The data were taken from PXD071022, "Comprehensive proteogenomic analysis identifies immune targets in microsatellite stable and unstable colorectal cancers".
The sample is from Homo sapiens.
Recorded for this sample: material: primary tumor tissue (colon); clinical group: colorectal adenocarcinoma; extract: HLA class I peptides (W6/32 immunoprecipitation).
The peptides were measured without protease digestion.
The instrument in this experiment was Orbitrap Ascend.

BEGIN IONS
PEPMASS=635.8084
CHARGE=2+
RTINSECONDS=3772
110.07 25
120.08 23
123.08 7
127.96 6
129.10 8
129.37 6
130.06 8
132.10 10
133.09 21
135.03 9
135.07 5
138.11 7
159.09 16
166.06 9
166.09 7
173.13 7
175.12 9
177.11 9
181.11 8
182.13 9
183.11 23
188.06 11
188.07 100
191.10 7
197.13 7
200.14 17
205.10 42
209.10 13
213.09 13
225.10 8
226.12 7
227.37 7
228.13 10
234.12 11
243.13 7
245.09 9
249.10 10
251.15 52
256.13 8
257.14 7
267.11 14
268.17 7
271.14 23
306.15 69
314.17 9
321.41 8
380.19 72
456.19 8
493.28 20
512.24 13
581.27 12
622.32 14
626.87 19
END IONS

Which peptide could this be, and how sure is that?
LHEIESAGQTW
Reliability: 0.99

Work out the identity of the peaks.
y1 = 205.10, y2 = 306.15, b2 = 251.15, b3 = 380.19, b4 = 493.28, b5 = 622.32, imm. H = 110.07, imm. W = 159.09

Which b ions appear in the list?
b2, b3, b4 and b5.